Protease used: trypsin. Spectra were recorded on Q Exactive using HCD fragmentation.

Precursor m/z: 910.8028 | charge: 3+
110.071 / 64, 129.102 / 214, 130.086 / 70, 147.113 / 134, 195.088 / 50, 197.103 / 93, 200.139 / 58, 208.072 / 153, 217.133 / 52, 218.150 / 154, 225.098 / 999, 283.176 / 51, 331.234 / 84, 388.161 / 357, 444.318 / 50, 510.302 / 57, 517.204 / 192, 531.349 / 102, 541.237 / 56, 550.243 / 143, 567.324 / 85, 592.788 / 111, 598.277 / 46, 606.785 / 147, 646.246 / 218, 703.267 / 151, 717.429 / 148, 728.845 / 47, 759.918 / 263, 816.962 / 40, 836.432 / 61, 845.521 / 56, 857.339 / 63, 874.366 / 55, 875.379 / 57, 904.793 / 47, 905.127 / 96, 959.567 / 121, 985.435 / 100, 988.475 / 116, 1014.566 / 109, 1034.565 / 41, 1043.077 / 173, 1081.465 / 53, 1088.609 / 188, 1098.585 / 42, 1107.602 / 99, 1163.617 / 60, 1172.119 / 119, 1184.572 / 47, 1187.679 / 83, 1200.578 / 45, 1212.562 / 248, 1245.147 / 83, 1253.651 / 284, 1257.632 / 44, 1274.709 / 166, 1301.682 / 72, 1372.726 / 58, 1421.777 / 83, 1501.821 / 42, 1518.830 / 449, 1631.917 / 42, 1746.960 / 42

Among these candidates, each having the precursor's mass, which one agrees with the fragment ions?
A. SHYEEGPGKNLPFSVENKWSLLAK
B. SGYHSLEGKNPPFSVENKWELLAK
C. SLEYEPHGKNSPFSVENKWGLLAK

A = SHYEEGPGKNLPFSVENKWSLLAK.

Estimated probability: 99%
Fragment ions: 225.098 b2; 1518.830 y13; 388.161 b3; 1253.651 y22(2+); 759.918 y13(2+); 1212.562 b11; 646.246 b5; 129.102 y1-H2O; 517.204 b4; 1088.609 y9; 1043.077 y19(2+); 1274.709 y11; 218.150 y2; 703.267 b6; 717.429 y6; 606.785 b11(2+); 550.243 b10(2+); 147.113 y1; 959.567 y8; 1172.119 y21(2+); 1014.566 y18(2+); 531.349 y5; 985.435 b9; 1107.602 y20(2+); 905.127 p-NH3(3+); 197.103 a2; 331.234 y3; 1421.777 y12; 1245.147 y22-NH3(2+); 1187.679 y10; 130.086 y1-NH3; 110.071 imm(H); 857.339 b8; 200.139 y2-H2O; 510.302 int PGKNL; 845.521 y7; 541.237 b10-H2O(2+); 1081.465 b10-H2O; 283.176 int PGK; 444.318 y4; 904.793 p-H2O(3+); 728.845 b13(2+); 1184.572 a11; 598.277 b11-NH3(2+); 1200.578 b21(2+); 1098.585 y20-H2O(2+); 1631.917 y14; 1034.565 y19-NH3(2+)